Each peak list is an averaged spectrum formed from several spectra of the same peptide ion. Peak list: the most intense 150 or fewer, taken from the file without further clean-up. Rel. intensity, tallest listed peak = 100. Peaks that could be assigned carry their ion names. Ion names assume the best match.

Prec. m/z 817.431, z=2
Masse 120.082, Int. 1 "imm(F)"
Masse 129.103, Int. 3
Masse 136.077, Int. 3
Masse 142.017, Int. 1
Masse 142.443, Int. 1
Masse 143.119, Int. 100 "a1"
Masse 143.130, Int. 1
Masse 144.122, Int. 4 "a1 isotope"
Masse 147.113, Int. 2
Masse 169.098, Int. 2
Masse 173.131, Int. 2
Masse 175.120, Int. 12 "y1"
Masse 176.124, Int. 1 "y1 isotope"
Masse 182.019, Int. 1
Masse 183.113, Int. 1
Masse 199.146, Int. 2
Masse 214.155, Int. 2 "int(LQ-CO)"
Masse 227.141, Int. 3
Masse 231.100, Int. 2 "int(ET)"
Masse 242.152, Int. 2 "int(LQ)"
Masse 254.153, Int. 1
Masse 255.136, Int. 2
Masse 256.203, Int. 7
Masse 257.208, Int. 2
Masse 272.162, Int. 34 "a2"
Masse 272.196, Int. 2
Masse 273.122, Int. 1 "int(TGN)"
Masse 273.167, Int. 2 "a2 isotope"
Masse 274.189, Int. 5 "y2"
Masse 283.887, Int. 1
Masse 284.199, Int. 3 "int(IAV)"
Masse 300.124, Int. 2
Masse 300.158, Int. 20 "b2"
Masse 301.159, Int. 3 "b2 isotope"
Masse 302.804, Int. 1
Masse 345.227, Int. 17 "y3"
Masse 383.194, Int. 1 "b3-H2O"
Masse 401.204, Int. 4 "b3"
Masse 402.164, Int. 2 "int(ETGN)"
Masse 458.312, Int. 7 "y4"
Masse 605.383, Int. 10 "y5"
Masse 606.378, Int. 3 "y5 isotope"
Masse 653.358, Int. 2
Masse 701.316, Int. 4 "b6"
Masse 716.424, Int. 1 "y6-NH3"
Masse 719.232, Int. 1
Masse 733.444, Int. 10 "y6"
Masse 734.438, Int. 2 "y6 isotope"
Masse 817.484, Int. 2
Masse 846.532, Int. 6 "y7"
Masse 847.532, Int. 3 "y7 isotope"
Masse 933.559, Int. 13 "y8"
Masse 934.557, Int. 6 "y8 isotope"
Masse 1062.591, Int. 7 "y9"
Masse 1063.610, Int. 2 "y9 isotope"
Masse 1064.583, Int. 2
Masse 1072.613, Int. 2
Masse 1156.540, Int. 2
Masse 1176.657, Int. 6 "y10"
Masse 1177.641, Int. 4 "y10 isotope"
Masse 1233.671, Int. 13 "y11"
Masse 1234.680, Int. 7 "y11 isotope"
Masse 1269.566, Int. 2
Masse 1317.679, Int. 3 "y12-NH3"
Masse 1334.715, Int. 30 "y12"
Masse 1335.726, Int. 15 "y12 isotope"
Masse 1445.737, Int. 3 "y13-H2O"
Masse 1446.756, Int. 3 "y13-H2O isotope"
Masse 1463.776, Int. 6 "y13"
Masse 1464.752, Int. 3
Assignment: [Carbamidomethyl]-LETGNESLQFIAVR 95%
Explained intensity: 87%; Backbone bonds with an ion: 13 of 13; Source protein: NH(3)-dependent NAD(+) synthetase (nadE, P18843); Organism: Escherichia coli; Residues whose order the peaks leave open: none

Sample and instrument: Material from Escherichia coli was analysed. Tandem mass spectra were obtained by HCD.